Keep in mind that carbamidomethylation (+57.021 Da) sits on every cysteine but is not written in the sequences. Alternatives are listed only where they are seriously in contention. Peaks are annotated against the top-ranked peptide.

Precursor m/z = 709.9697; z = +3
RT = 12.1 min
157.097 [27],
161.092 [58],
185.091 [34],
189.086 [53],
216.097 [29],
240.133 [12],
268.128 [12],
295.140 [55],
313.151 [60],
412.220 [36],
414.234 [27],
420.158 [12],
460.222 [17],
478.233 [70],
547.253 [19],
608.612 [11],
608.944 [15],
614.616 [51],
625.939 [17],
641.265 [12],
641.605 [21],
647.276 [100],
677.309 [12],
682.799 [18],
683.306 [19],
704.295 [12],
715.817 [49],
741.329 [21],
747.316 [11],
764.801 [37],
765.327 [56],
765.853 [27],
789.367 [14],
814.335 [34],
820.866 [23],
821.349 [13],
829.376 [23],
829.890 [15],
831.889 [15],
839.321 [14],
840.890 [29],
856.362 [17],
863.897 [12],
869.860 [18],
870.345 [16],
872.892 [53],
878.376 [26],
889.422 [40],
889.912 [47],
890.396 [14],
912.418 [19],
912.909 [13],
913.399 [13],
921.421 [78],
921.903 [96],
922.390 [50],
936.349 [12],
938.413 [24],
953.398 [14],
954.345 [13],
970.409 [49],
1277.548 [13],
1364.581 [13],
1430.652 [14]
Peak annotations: a2+ 161.092, b2+ 189.086, b3-H2O+ 268.128, internal PSQ-H2O 295.140, internal PSQ 313.151, internal PSQV 412.220, y4-CH4SO+ 414.234, y7++ 420.158, y4-H2O+ 460.222, y4+ 478.233, y5-H3PO4+ 547.253, y17+++ 647.276, precursor-H3PO4+++ 677.309, precursor-NH3+++ 704.295, y13-H3PO4++ 715.817, y7-H3PO4+ 741.329, y13++ 764.801, y14++ 814.335, y15-H3PO4++ 829.376, y7+ 839.321, y8-H3PO4+ 856.362, y15-NH3++ 869.860, y16-H3PO4++ 872.892, y15++ 878.376, y17-H3PO4++ 921.421, y17-CH4SO++ 938.413, y8+ 954.345, y17++ 970.409
Likeliest peptide: STPSQVTSEEKDGHS(ph)PM(ox)SK
Match confidence: 80%
Competing matches: STPSQVTSEEKDGHSPM(ox)S(ph)K - 15%
These differ only in where the modification sits.
Taxon: Mus musculus

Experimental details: Source organism: Mus musculus. The sample: strain: C57; material: sensorimotor cortex homogenate; treatment: alpha-synuclein preformed fibrils; time: 3 months post-injection; extract: phosphopeptide enrichment (PolyMAC). Cleaved with trypsin. Fragmentation by HCD; spectra measured on Orbitrap Fusion Lumos.